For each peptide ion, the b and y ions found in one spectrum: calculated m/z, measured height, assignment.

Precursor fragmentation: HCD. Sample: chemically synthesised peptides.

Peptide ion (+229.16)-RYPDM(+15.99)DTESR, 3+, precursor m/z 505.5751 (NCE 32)
1) 175.119	160 [y1]
2) 193.639	60 [b1^2]
3) 262.151	839 [y2]
4) 275.171	50 [b2^2]
5) 381.211	999 [b4^2]
6) 391.194	110 [y3]
7) 492.241	280 [y4]
8) 512.242	170 [b6^2]
9) 562.766	50 [b7^2]
10) 607.268	160 [y5]
11) 627.287	440 [b8^2]
12) 670.803	80 [b9^2]
13) 754.304	130 [y6]
14) 869.331	40 [y7]

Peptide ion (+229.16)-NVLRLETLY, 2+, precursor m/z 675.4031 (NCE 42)
1) 182.081	202 [y1]
2) 295.165	121 [y2]
3) 344.213	525 [b1]
4) 356.737	394 [b4^2]
5) 413.279	40 [b5^2]
6) 443.282	999 [b2]
7) 477.800	464 [b6^2]
8) 528.324	212 [b7^2]
9) 556.366	464 [b3]
10) 584.866	101 [b8^2]
11) 712.467	30 [b4]
12) 794.441	50 [y6]
13) 825.551	20 [b5]
14) 907.525	81 [y7]
15) 954.593	50 [b6]
16) 1006.593	101 [y8]
17) 1055.641	40 [b7]

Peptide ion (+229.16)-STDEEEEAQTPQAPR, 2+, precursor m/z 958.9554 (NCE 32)
1) 175.119	60 [y1]
2) 272.172	230 [y2]
3) 317.202	220 [b1]
4) 343.209	100 [y3]
5) 418.250	130 [b2]
6) 471.267	30 [y4]
7) 533.277	999 [b3]
8) 568.320	519 [y5]
9) 662.319	230 [b4]
10) 669.368	200 [y6]
11) 791.362	270 [b5]
12) 797.426	120 [y7]
13) 868.464	430 [y8]
14) 920.405	290 [b6]
15) 997.506	280 [y9]
16) 1049.447	410 [b7]
17) 1120.484	230 [b8]
18) 1126.549	240 [y10]
19) 1248.543	320 [b9]
20) 1255.591	220 [y11]
21) 1349.591	420 [b10]
22) 1384.634	589 [y12]
23) 1499.661	120 [y13]
24) 1574.702	80 [b12]
25) 1600.708	160 [y14]
26) 1645.739	90 [b13]
27) 1742.792	40 [b14]

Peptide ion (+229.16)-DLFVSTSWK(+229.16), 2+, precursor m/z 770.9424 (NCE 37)
1) 345.197	999 [b1]
2) 376.276	509 [y1]
3) 458.281	669 [b2]
4) 562.355	310 [y2]
5) 605.350	949 [b3]
6) 649.387	330 [y3]
7) 704.418	460 [b4]
8) 750.435	240 [y4]
9) 791.450	240 [b5]
10) 837.467	579 [y5]
11) 892.498	120 [b6]
12) 936.535	290 [y6]
13) 979.530	120 [b7]
14) 1083.604	200 [y7]
15) 1165.609	30 [b8]
16) 1196.688	130 [y8]

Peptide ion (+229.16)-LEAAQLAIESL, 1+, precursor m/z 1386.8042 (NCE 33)
1) 343.254	160 [b1]
2) 472.297	370 [b2]
3) 543.334	360 [b3]
4) 614.371	500 [b4]
5) 742.430	999 [b5]
6) 855.514	719 [b6]
7) 926.551	839 [b7]
8) 1039.635	300 [b8]
9) 1168.677	190 [b9]
10) 1255.710	50 [b10]

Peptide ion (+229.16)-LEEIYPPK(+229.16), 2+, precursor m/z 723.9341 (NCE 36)
1) 343.254	150 [b1]
2) 376.276	450 [y1]
3) 472.297	190 [b2]
4) 473.328	240 [y2]
5) 570.381	999 [y3]
6) 601.339	559 [b3]
7) 714.424	569 [b4]
8) 733.445	310 [y4]
9) 846.529	40 [y5]
10) 877.487	529 [b5]
11) 974.540	30 [b6]
12) 975.571	50 [y6]
13) 1104.614	70 [y7]

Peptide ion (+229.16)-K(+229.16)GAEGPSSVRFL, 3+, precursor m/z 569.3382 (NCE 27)
1) 132.102	59 [y1]
2) 279.170	214 [y2]
3) 294.218	143 [b1^2]
4) 358.247	345 [b3^2]
5) 403.232	71 [y7^2]
6) 422.768	999 [b4^2]
7) 451.279	381 [b5^2]
8) 499.805	59 [b6^2]
9) 534.340	48 [y4]
10) 543.321	226 [b7^2]
11) 586.837	452 [b8^2]
12) 636.372	190 [b9^2]
13) 708.404	59 [y6]
14) 805.457	167 [y7]
15) 862.478	393 [y8]
16) 991.521	71 [y9]
17) 1119.579	48 [y11]

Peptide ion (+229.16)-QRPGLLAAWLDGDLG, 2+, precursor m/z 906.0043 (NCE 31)
1) 189.123	50 [y2]
2) 358.229	30 [b1]
3) 483.308	30 [b7^2]
4) 514.330	80 [b2]
5) 518.827	160 [b8^2]
6) 589.283	20 [y6]
7) 611.867	260 [b9^2]
8) 668.404	170 [b4]
9) 725.922	819 [b11^2]
10) 754.433	90 [b12^2]
11) 775.362	20 [y7]
12) 781.488	30 [b5]
13) 811.946	999 [b13^2]
14) 868.488	180 [b14^2]
15) 894.572	40 [b6]
16) 965.609	40 [b7]
17) 1036.646	110 [b8]
18) 1222.726	60 [b9]
19) 1335.810	30 [b10]
20) 1450.837	20 [b11]
21) 1622.885	20 [b13]

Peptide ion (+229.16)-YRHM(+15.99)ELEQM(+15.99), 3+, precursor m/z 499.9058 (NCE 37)
1) 166.053	611 [y1]
2) 275.171	47 [b2^2]
3) 294.112	24 [y2]
4) 343.700	118 [b3^2]
5) 393.234	24 [b1]
6) 417.218	106 [b4^2]
7) 481.739	999 [b5^2]
8) 538.281	494 [b6^2]
9) 549.335	106 [b2]
10) 602.803	787 [b7^2]
11) 666.832	141 [b8^2]
12) 686.394	24 [b3]
13) 962.472	24 [b5]
14) 1204.598	35 [b7]

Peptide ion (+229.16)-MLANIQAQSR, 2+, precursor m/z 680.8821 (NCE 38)
1) 175.119	529 [y1]
2) 262.151	110 [y2]
3) 361.211	859 [b1]
4) 390.210	90 [y3]
5) 461.247	130 [y4]
6) 474.295	460 [b2]
7) 545.332	320 [b3]
8) 589.305	180 [y5]
9) 659.375	999 [b4]
10) 702.389	120 [y6]
11) 772.459	430 [b5]
12) 816.432	220 [y7]
13) 887.469	450 [y8]
14) 900.517	300 [b6]
15) 971.555	180 [b7]
16) 1000.553	519 [y9]
17) 1099.613	50 [b8]

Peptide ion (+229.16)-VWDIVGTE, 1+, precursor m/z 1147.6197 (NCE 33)
1) 329.239	280 [b1]
2) 515.318	130 [b2]
3) 630.345	999 [b3]
4) 743.429	450 [b4]
5) 842.497	310 [b5]
6) 899.519	120 [b6]
7) 1000.567	40 [b7]

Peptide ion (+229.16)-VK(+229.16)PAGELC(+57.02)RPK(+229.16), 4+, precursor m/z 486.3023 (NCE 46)
1) 237.168	70 [y2^2]
2) 329.239	360 [b1]
3) 343.752	310 [b2^2]
4) 376.276	509 [y1]
5) 392.278	20 [b3^2]
6) 427.797	100 [b4^2]
7) 451.776	90 [y5^2]
8) 456.308	300 [b5^2]
9) 473.328	999 [y2]
10) 520.829	649 [b6^2]
11) 544.808	40 [y7^2]
12) 577.371	70 [b7^2]
13) 580.326	60 [y8^2]
14) 628.853	250 [y9^2]
15) 657.386	50 [b8^2]
16) 686.497	40 [b2]
17) 789.460	30 [y4]
18) 807.482	30 [y10^2]
19) 902.544	40 [y5]
20) 1040.651	30 [b6]
21) 1088.608	40 [y7]
22) 1159.646	60 [y8]
23) 1256.698	270 [y9]